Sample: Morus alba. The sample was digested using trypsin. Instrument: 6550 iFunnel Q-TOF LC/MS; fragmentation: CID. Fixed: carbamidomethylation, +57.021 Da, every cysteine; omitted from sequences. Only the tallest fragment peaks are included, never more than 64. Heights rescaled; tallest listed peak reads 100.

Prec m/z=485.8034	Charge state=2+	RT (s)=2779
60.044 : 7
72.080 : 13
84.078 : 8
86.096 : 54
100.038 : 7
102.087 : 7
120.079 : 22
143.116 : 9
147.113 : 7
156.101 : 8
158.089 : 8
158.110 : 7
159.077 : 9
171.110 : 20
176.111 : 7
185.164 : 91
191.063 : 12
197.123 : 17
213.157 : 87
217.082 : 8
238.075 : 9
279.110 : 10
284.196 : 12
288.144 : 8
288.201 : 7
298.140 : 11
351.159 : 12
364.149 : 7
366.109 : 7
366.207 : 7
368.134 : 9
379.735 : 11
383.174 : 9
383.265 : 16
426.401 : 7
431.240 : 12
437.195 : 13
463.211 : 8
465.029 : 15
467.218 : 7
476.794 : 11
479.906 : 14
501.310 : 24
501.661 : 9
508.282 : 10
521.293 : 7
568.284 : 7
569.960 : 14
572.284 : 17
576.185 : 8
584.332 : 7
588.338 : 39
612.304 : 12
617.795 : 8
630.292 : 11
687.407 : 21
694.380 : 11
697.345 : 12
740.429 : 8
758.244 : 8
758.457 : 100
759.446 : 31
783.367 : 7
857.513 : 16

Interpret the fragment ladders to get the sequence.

At charge 2+, a precursor m/z of 485.8034 gives a neutral mass of 969.592 Da.

The y ions, taken from the C-terminus, build up from water plus a proton (19.018):
y2 288.201: +269.183 = tentatively L/I + R, order unknown
y4 501.310: +213.109 = tentatively G + R, or N + V, order unknown
y5 588.338: +87.028 = S
y6 687.407: +99.069 = V
y7 758.457: +71.050 = A
y8 857.513: +99.056 = V
Last y ion to MH+: 113.09 = L/I

b series, N-terminal end first, starting from the mass of a proton (1.007):
b2 213.157: +212.150 = tentatively L/I + V, order unknown
b3 284.196: +71.039 = A
b4 383.265: +99.069 = V
b6 584.332: +201.067 = tentatively N + S, order unknown
Step from the final b ion to the whole peptide (MH+ - H2O): 368.26 = residues not identified by this step

Across the two ladders, b 584.332 to the complement of y 501.310: 114.04 = N
Across the two ladders, b 584.332 to the complement of y 288.201: 99.07 = V

Sequence with mass gaps: LVAVSNV[269.183 Da]. Mass does not tell L from I, so L stands for either.

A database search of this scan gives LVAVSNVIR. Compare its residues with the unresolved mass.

Gap 269.183 -> IR (269.185)
Calculated mass 969.597 Da; observed 969.592 Da.

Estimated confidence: 90%
Fragment ions:
758.457	y7+
185.164	a2+
213.157	b2+
86.096	imm. L/I
588.338	y5+
501.310	y4+
687.407	y6+
171.110	int VA
857.513	y8+
383.265	b4+
72.080	imm. V
284.196	b3+
379.735	y7++
476.794	p-H2O++
143.116	int VA-CO
158.089	y1-NH3+
740.429	y7-H2O+
60.044	imm. S
584.332	b6+
288.201	y2+